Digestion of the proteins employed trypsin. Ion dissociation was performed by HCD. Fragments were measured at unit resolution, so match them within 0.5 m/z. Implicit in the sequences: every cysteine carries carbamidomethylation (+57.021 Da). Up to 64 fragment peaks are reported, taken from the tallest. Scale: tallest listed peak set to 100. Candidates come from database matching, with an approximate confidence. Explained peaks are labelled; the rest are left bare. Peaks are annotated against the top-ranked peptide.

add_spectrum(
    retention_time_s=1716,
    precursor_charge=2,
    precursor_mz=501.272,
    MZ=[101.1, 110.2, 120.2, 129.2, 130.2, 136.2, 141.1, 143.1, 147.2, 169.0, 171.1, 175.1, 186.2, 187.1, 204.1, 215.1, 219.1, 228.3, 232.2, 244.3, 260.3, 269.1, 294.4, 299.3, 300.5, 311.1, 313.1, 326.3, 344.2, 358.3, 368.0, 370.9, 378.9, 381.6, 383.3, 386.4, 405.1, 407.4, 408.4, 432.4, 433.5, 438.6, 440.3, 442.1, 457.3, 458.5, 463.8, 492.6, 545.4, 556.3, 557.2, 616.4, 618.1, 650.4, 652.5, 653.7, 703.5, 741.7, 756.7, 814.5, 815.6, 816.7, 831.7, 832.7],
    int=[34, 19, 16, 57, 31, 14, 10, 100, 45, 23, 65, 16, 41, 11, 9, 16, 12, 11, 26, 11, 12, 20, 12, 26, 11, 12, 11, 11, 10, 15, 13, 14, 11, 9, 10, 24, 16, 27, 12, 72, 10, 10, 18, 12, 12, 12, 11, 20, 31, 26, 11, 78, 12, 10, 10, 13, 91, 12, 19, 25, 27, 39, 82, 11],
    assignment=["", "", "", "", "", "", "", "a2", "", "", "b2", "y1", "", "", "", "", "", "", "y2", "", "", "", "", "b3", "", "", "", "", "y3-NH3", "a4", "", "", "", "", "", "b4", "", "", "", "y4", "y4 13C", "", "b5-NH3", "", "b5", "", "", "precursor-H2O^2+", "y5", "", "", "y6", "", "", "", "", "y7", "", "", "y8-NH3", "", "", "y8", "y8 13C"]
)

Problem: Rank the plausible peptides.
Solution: AVQSALAEGR 0.99